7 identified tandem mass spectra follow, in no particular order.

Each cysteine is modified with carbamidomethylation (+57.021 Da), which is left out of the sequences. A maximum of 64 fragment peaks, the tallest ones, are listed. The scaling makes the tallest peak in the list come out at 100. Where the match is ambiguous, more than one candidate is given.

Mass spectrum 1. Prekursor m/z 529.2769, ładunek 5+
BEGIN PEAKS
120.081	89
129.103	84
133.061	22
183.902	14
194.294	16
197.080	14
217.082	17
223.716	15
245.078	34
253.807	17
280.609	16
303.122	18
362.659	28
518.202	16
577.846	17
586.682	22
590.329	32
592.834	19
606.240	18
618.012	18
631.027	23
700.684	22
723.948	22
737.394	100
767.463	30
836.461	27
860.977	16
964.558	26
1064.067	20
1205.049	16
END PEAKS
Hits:
#1 DCKNSFDELSKIIQKVFASRKE | 0.90
Modifications: only the fixed ones
Elemental formula: C115H188N32O37S
Intensity explained: 52%
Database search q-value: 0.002
Order taken from the database: D1-N4, D7-L9, K11-Q14, A18-E22
Labelled peaks:
737.394,y6
120.081,imm F
245.078,internal DE
590.329,y5
767.463,y13^2
836.461,y7
964.558,y8
631.027,y16^3
723.948,y12^2
303.122,b5^2
217.082,internal DE-28
518.202,b4

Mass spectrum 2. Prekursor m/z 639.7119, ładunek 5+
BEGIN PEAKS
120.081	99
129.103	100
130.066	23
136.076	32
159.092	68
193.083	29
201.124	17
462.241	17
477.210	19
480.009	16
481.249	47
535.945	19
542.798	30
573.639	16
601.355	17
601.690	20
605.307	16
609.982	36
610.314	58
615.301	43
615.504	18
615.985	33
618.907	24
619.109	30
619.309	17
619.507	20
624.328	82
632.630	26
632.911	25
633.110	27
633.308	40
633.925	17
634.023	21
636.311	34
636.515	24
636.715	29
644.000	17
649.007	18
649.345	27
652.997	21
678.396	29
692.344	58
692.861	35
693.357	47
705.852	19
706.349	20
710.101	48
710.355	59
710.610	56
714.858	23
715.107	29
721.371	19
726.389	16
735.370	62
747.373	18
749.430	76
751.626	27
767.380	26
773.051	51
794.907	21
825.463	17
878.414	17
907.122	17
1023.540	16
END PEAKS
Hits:
#1 SNSRRATTPLYHGFKEVEENWSKHFSS | 0.90
Modifications: none
Elemental formula: C141H208N42O44
Intensity explained: 41%
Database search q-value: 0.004
Order taken from the database: S1-L10, K15-E16, E18-N20, H24-F25
Labelled peaks:
120.081,imm F
624.328,b11^2
159.092,imm W
692.344,y6
773.051,b20^3
481.249,b13^3
693.357,b12^2 M+1
692.861,b12^2
636.311,precursor-17^5
615.985,b16^3
136.076,imm Y
542.798,b10^2
193.083,y2
636.715,precursor-17^5 M+2
649.345,b17^3 M+1
636.515,precursor-17^5 M+1
794.907,b14^2
477.210,y4
721.371,b13^2
649.007,b17^3
878.414,y7
462.241,b12^3
605.307,y5

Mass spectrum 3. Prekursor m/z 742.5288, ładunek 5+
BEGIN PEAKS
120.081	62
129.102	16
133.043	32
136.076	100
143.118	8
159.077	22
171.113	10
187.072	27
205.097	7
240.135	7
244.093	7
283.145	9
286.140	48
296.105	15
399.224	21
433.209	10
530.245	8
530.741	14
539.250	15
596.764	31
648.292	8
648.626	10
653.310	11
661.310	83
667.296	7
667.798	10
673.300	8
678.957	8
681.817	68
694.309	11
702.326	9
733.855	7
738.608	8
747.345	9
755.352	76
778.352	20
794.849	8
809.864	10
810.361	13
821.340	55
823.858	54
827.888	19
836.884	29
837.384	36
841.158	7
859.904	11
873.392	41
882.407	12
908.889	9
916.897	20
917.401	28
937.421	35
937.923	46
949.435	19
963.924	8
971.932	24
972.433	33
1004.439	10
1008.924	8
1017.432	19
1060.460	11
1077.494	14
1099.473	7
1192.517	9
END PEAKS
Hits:
#1 DAVLMPCRHFCVCVQCYFGLDQKCPTCRQ as its M+3 isotope | 0.98
Modifications: only the fixed ones
Elemental formula: C155H241N47O45S7
Intensity explained: 82%
Order taken from the database: D1-A2, M5-C11, V12-C13, P25-Q29
Labelled peaks:
136.076,imm Y
661.310,y5
755.352,y12^2
681.817,y11^2
120.081,imm F
821.340,y6
823.858,b13^2
286.140,b3
937.923,b15^2 M+1
873.392,b14^2
837.384,y13^2 M+1
937.421,b15^2
972.433,y15-18^2 M+1
133.043,imm C(cam)
596.764,y9^2
836.884,y13^2
917.401,y14^2 M+1
187.072,b2
971.932,y15-18^2
159.077,a2
399.224,b4
916.897,y14^2
1017.432,b16^2
949.435,y7
539.250,y8^2
1077.494,y8
530.741,y8-17^2
653.310,y10^2
694.309,b11^2
1060.460,y8-17
171.113,internal AV
433.209,internal FGLD
1192.517,y9
1008.924,b16-17^2
530.245,y8-18^2
143.118,internal AV-28
673.300,y11-17^2
205.097,internal FG
244.093,internal DQ

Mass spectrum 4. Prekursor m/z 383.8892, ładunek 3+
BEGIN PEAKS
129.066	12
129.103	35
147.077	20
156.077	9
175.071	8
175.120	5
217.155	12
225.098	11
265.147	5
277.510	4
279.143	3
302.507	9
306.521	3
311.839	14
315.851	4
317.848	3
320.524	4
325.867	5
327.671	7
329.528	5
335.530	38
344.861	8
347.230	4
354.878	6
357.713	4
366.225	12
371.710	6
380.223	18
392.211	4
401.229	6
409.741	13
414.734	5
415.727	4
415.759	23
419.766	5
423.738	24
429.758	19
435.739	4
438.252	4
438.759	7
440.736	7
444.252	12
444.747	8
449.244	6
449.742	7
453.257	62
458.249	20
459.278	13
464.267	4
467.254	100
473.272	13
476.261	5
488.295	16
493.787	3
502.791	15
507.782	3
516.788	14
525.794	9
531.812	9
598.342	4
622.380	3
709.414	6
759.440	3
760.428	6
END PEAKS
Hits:
#1 SSHRLKSHVV | 0.99
Modifications: none
Elemental formula: C49H84N18O14
Intensity explained: 30%
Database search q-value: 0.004
Order taken from the database: R4-K6, S7-H8
Labelled peaks:
467.254,b8^2
147.077,a2
458.249,b8-18^2
488.295,y8^2
516.788,b9^2
217.155,y2
531.812,y9^2
175.071,b2
354.878,y9^3
709.414,b6
419.766,y7^2
325.867,y8^3
507.782,b9-18^2

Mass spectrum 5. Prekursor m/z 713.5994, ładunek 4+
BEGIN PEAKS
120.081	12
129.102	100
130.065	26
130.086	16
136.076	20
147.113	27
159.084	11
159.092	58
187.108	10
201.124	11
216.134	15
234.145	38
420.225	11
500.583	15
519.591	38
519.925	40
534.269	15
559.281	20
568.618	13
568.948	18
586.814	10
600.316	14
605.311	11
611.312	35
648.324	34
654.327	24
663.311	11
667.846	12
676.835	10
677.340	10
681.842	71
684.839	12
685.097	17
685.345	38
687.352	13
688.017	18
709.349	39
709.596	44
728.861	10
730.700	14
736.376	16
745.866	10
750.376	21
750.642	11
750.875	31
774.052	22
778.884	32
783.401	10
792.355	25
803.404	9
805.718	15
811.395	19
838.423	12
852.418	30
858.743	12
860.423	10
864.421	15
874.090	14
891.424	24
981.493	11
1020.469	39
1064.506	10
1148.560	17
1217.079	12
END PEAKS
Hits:
#1 DSNSRRATTPLYHGFKEVEENWSK | 0.99
Modifications: none
Elemental formula: C124H187N37O41
Intensity explained: 71%
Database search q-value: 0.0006
Order taken from the database: D1-L11
Labelled peaks:
129.102,y1-18
681.842,b12^2
159.092,imm W
709.596,precursor-17^4 M+1
519.925,b14^3 M+1
709.349,precursor-17^4
1020.469,y8
234.145,y2
519.591,b14^3
611.312,b16^3
648.324,y10^2
778.884,b14^2
750.875,b13^2 M+1
852.418,b15^2
147.113,y1
792.355,y6
891.424,y7
654.327,b17^3
750.376,b13^2
136.076,imm Y
811.395,b21^3
568.948,b15^3 M+1
1148.560,y9
130.086,y1-17
216.134,y2-18
500.583,b13^3
534.269,y4
600.316,b11^2
687.352,b18^3
568.618,b15^3
120.081,imm F
663.311,y5
420.225,y3
677.340,y11^2 M+1
676.835,y11^2

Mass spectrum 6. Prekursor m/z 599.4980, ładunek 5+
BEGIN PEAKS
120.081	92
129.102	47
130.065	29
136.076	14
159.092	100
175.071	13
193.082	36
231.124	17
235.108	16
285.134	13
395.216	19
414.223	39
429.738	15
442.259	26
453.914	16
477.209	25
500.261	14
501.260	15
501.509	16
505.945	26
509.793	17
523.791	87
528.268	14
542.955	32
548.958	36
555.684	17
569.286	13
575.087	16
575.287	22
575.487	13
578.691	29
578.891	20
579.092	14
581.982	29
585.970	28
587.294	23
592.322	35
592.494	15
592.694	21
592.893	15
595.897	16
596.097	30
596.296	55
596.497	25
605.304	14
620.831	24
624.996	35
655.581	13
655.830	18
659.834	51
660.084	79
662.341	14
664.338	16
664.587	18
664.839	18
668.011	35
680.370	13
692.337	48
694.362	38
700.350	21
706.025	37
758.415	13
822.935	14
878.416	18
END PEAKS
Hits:
#1 SRRATTPLYHGFKEVEENWSKHFSS | 0.99
Modifications: none
Elemental formula: C134H197N39O40
Intensity explained: 60%
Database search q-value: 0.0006
Order taken from the database: S1-L8, H22-F23
Labelled peaks:
159.092,imm W
120.081,imm F
523.791,b9^2
596.296,precursor-17^5 M+1
692.337,y6
414.223,b11^3
694.362,b12^2
706.025,b18^3
548.958,b14^3
193.082,y2
592.322,b10^2
624.996,b16^3
668.011,b17^3
596.097,precursor-17^5
581.982,b15^3
442.259,b8^2
505.945,b13^3
477.209,y4
596.497,precursor-17^5 M+2
620.831,b11^2
587.294,y5-18
395.216,b10^3
878.416,y7
235.108,internal FS
595.897,precursor-18^5
605.304,y5
500.261,internal SKHF
822.935,b14^2
136.076,imm Y
175.071,y2-18
758.415,b13^2
285.134,internal HF

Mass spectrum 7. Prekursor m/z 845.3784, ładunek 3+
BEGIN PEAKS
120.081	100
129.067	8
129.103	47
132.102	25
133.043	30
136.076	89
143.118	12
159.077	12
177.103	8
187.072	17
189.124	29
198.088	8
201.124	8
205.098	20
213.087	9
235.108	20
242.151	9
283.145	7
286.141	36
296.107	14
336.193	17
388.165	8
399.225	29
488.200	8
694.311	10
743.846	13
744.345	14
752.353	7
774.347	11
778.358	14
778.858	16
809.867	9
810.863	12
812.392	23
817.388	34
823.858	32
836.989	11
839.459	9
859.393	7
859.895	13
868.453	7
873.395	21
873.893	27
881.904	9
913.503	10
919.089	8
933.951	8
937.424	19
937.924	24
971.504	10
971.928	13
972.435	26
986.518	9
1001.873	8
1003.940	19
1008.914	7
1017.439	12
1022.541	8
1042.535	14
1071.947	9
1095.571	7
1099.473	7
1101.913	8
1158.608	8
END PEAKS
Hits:
#1 DAVLMPCRHFCVCVQCYFGL as its M+2 isotope | 0.98
Modifications: only the fixed ones
Elemental formula: C110H166N30O29S5
Intensity explained: 53%
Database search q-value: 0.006
Order taken from the database: D1-A2, M5-C11
Labelled peaks:
120.081,imm F
136.076,imm Y
286.141,b3
823.858,b13^2
133.043,imm C(cam)
189.124,y2
399.225,b4
873.893,b14^2 M+1
132.102,y1
937.924,b15^2 M+1
873.395,b14^2
205.098,internal FG
937.424,b15^2
336.193,y3
187.072,b2
744.345,b12^2 M+1
743.846,b12^2
1017.439,b16^2
159.077,a2
694.311,b11^2
177.103,internal FG-28
388.165,internal CVQ

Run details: The proteins were cleaved with Asp-N. Instrument and fragmentation method: Orbitrap Exploris 480, HCD.